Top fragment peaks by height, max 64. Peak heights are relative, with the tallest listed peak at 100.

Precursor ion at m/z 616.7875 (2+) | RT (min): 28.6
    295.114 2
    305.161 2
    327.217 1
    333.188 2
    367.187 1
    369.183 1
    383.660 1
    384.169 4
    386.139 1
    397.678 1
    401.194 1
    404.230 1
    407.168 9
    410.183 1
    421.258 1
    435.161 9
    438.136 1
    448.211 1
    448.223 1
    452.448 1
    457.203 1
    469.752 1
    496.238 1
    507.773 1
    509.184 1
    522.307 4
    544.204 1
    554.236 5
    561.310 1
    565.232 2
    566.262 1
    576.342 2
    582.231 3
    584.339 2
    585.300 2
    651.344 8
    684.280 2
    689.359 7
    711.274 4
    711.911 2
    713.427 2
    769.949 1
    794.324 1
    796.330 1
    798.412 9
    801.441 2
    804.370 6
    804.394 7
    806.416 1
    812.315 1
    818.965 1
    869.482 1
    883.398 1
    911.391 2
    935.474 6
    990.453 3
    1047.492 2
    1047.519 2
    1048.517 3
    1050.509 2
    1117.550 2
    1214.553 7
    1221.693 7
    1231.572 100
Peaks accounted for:
- 421.258: y3
- 522.307: y4
- 651.344: y5
- 798.412: y6
- 935.474: y7
- 1050.509: y8
- 435.161: b4
- 582.231: b5
- 711.274: b6
- 812.315: b7
- 911.391: b8
- 305.161: y2-17
- 404.230: y3-17
- 794.324: b7-18
- 407.168: a4
- 554.236: a5
- 883.398: a8
Top hit: [Gln->pyro-Glu]-QADHFETVFR (firm, 99%)
Precursor error: -1.4 ppm
Matched intensity: 26%
Backbone bonds with an ion: 7 of 9
Taxon: Caulobacter vibrioides
Neutral mass: 1231.560 Da

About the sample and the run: Sample: Caulobacter vibrioides NA1000. Protease: trypsin. Recorded on timsTOF Pro.